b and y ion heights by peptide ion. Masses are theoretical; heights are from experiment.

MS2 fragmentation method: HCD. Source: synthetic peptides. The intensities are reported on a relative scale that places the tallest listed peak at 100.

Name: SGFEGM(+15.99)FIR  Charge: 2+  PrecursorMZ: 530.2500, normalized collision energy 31
145.061 9 b2
175.119 100 y1
288.203 30 y2
291.657 2 y4++
292.129 14 b3
384.689 1 y6++
421.172 7 b4
435.271 4 y3
458.223 6 y7++
486.734 3 y8++
582.307 1 y4
639.328 33 y5
768.371 32 y6
915.439 6 y7
972.461 3 y8

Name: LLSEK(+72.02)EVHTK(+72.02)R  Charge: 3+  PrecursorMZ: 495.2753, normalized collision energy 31
175.119 18 y1
227.175 23 b2
307.174 4 y4++
314.207 1 b3
322.187 1 b5++
356.709 3 y5++
375.235 9 y2
421.230 4 y6++
443.250 1 b4
476.283 23 y3
504.772 1 b8++
521.288 33 y7++
585.809 10 y8++
613.342 39 y4
629.325 100 y9++
643.366 1 b5
685.867 24 y10++
712.410 21 y5
841.453 21 y6
1041.569 8 y7
1170.611 1 y8
1257.643 1 y9

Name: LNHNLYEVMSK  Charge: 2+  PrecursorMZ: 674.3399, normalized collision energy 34
147.113 49 y1
228.134 26 b2
234.145 100 y2
365.185 72 y3
365.193 72 b3
435.225 12 y7++
464.254 33 y4
479.236 32 b4
560.776 44 y9++
592.320 25 b5
593.296 21 y5
617.798 9 y10++
755.383 11 b6
756.360 52 y6
869.444 24 y7
884.426 24 b7
983.487 64 y8
983.495 64 b8
1114.535 3 b9
1120.546 17 y9

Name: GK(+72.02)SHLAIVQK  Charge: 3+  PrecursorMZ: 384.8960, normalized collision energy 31
138.089 4 y2++
147.113 40 y1
187.624 2 y3++
241.622 7 b4++
244.166 47 y4++
258.145 42 b2
275.171 23 y2
279.684 1 y5++
298.164 32 b5++
333.682 12 b6++
336.226 3 y6++
345.177 7 b3
374.240 26 y3
404.756 15 y7++
439.758 1 b8++
448.272 100 y8++
482.236 44 b4
487.324 24 y4
503.788 2 b9++
548.330 8 y9++
558.361 49 y5
595.320 4 b5
666.357 12 b6
671.445 24 y6
779.441 16 b7
808.504 1 y7
878.509 4 b8